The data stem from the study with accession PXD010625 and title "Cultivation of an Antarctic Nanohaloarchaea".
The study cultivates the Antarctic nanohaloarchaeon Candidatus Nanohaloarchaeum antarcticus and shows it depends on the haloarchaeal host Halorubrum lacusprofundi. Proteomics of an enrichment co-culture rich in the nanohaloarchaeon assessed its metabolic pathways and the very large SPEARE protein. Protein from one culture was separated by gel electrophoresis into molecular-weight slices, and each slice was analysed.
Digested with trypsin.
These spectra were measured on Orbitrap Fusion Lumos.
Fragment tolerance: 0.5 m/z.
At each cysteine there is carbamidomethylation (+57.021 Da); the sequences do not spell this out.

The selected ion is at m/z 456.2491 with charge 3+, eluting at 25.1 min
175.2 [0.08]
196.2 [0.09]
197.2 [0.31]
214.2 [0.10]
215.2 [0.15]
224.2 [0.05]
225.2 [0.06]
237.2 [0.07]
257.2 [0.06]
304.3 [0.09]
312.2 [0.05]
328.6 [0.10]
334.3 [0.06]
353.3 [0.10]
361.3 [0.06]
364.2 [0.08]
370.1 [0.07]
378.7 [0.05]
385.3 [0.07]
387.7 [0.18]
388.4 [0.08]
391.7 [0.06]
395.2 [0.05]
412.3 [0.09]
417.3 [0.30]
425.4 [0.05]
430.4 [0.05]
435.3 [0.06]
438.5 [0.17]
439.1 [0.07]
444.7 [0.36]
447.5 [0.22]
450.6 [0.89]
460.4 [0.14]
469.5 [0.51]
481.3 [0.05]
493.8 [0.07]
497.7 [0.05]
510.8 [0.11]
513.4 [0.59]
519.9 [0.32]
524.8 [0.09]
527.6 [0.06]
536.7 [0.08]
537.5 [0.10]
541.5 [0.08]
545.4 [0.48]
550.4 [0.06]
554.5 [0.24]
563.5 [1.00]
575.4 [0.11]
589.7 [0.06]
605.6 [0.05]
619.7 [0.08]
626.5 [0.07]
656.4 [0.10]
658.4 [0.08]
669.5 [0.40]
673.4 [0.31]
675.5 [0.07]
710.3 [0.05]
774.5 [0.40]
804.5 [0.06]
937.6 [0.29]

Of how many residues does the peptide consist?
Residues: 11.

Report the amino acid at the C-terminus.
Arginine, written R.

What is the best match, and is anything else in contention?
QISTYTQKLER, very high, 99%

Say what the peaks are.
* 175.2 = y1+
* 214.2 = a2+
* 224.2 = b2-H2O+
* 304.3 = y2+
* 312.2 = b3-NH3+
* 387.7 = y6++
* 417.3 = y3+
* 430.4 = b4+
* 450.6 = precursor-H2O+++
* 460.4 = y7-H2O++
* 469.5 = y7++
* 519.9 = y8++
* 545.4 = y4+
* 554.5 = y9-H2O++
* 563.5 = y9++
* 575.4 = b5-H2O+
* 656.4 = y5-NH3+
* 673.4 = y5+
* 774.5 = y6+
* 804.5 = b7-H2O+
* 937.6 = y7+

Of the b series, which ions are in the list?
b4.

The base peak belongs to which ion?
What appears at m/z 563.5 is y9++, namely the last 9 residues (STYTQKLER), charge 2+.